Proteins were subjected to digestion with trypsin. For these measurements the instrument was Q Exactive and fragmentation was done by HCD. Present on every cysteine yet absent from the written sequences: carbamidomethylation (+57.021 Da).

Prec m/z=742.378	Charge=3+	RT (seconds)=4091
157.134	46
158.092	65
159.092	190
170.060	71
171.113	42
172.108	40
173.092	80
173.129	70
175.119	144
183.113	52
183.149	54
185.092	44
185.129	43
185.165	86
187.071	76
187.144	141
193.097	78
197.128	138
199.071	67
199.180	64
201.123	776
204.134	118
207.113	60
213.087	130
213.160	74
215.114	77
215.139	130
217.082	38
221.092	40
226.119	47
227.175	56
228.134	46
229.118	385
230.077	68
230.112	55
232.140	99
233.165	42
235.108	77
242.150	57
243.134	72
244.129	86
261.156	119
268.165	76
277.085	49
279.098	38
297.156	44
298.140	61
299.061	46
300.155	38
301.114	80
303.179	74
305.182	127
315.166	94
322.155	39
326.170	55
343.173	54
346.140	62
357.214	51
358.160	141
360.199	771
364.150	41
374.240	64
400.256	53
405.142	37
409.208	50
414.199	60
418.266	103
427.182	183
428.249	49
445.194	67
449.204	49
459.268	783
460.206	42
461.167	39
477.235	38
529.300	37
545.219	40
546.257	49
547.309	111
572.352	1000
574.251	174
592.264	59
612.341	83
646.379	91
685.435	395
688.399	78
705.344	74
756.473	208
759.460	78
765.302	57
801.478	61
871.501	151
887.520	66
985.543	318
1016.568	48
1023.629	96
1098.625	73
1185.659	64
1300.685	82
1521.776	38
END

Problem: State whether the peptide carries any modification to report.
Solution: No, nothing to report.

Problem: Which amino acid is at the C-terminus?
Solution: Arginine (R).

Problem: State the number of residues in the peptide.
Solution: 21 amino acid residues.

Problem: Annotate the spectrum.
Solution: y(6) = 572.352 | y(5) = 459.268 | a(2) = 201.123 | y(4) = 360.199 | y(7) = 685.435 | b(2) = 229.118 | y(10) = 985.543 | y(8) = 756.473 | b(4)-H2O = 427.182 | b(5)-H2O = 574.251 | y(9) = 871.501 | y(1) = 175.119 | b(3) = 358.160 | int(IE-CO) = 215.139 | y(2) = 232.140 | int(SLN) = 315.166 | int(IV-CO) = 185.165 | y(13) = 1300.685 | int(NDA) = 301.114 | int(GY-CO) = 193.097 | y(2)-NH3 = 215.114 | int(SF) = 235.108 | int(DA) = 187.071 | int(IV) = 213.160 | y(3) = 303.179 | b(6) = 705.344 | y(11) = 1098.625 | int(IE) = 243.134 | int(ND) = 230.077 | b(4) = 445.194 | int(ES-H2O) = 199.071 | y(1)-NH3 = 158.092 | int(II-CO) = 199.180 | y(12) = 1185.659 | int(ESF-H2O) = 346.140 | int(SF-CO) = 207.113 | int(LNDA) = 414.199 | b(5) = 592.264 | int(II) = 227.175 | y(4)-NH3 = 343.173 | int(LGYD) = 449.204 | int(AI-CO) = 157.134 | int(LN) = 228.134 | int(SLN-H2O) = 297.156 | int(AI) = 185.129 | int(LG) = 171.113 | int(ESF) = 364.150 | int(GY) = 221.092 | int(IESF) = 477.235 | int(ES) = 217.082 | int(YD) = 279.098 | int(DAI) = 300.155

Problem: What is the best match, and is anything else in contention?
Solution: DIESFLGYDSLNDAIIVGAGR
P(correct): 0.99
Other candidates: none in contention

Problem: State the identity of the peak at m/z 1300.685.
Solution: mz=1300.685; ion=y(13); description=the last 13 residues (DSLNDAIIVGAGR), charge 1+

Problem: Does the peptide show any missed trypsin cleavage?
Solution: It has none.

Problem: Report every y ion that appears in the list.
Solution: y1, y2, y3, y4, y5, y6, y7, y8, y9, y10, y11, y12 and y13.

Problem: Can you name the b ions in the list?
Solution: b2, b3, b4, b5 and b6.